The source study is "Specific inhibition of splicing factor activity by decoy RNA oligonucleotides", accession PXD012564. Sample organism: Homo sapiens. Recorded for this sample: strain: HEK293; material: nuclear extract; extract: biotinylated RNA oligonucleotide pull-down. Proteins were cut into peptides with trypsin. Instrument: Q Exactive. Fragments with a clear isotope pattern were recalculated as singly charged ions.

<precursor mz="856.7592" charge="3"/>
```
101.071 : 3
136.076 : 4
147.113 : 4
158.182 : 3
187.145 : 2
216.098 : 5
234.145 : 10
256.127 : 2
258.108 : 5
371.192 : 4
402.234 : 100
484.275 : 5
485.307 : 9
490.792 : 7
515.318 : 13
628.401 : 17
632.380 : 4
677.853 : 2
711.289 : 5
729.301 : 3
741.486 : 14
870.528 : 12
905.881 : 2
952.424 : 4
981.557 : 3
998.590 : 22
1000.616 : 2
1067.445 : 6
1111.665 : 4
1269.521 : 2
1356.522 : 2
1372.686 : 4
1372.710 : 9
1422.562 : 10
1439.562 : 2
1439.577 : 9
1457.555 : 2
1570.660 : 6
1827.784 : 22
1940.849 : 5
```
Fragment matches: {"402.23": "y(4)", "1827.78": "b(17)", "998.59": "y(9)", "628.40": "y(6)", "741.49": "y(7)", "515.32": "y(5)", "870.53": "y(8)", "234.15": "y(2)", "1439.58": "b(14)-H2O", "490.79": "y(9)-H2O^2", "1067.45": "b(10)", "1570.66": "b(15)", "484.28": "internal-IQEI", "258.11": "internal-QE", "1940.85": "b(18)", "952.42": "b(9)", "147.11": "y(1)", "371.19": "internal-IQE", "1111.67": "y(10)", "101.07": "immonium Q", "729.30": "b(14)^2", "981.56": "y(9)-NH3", "905.88": "b(17)-NH3^2", "1356.52": "b(13)", "1269.52": "b(12)", "256.13": "internal-PAS"}
Candidate: NGPGFHNDIDSN[Deamidated]STIQEILIPASK (strong)
PTMs: deamidation on N12
Formula: C111H174N30O40
Error: +2.1 ppm
Explained intensity: 82%
Cleavages seen: 13 of 23
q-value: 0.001
Taxon: Homo sapiens
Measured neutral mass: 2567.256 Da
Order taken from the database: N1-I9, S11-N12, P21-A22